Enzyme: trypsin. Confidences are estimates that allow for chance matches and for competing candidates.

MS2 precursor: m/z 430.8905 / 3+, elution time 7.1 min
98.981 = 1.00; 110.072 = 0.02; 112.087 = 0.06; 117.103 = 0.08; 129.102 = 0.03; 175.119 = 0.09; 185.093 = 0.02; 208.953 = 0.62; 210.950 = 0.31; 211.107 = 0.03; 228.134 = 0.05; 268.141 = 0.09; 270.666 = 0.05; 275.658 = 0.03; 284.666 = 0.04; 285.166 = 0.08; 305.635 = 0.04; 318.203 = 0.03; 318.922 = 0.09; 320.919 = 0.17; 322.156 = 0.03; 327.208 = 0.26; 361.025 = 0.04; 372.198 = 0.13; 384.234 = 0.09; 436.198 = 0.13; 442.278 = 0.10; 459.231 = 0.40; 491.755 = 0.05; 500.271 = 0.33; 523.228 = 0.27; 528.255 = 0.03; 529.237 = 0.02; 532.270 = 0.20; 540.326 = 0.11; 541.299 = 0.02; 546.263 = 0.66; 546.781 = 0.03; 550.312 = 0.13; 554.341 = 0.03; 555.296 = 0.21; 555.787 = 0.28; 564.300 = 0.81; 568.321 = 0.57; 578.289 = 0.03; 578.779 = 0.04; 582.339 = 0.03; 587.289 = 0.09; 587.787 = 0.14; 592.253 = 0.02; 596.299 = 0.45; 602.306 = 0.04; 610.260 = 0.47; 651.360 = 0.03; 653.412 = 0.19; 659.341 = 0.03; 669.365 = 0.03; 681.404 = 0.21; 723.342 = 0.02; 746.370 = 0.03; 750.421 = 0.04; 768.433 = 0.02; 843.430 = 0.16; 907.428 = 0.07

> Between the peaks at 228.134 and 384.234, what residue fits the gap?
That is a gap of 156.100, so it matches arginine (R) (residue mass 156.101).

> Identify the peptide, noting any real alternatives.
VQRPSLSSNM(ox)R, 0.99

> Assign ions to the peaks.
{"y10-64(2+)": 564.300, "y5-64": 546.263, "b5": 568.321, "y5": 610.260, "y10(2+)": 596.299, "y4-64": 459.231, "y9-64(2+)": 500.271, "y4": 523.228, "b6": 681.404, "y9(2+)": 532.270, "a6": 653.412, "y8-64": 843.430, "y10-17(2+)": 587.787, "y3": 436.198, "b5-18": 550.312, "y3-64": 372.198, "a5": 540.326, "y1": 175.119, "y10-18(2+)": 587.289, "b3": 384.234, "y8": 907.428, "R-17 immonium": 112.087, "b2": 228.134, "b5(2+)": 284.666, "b7-18": 750.421, "y5(2+)": 305.635, "y2": 322.156, "b2-17": 211.107, "b5-18(2+)": 275.658, "b7": 768.433, "y5-18": 592.253, "y6": 723.342}

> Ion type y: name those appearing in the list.
y1, y2, y3, y4, y5, y6, y8, y9 and y10.

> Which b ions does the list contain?
b2, b3, b5, b6 and b7.

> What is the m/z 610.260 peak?
m/z 610.260 represents y5, namely the last 5 residues (SSNMR), charge 1+.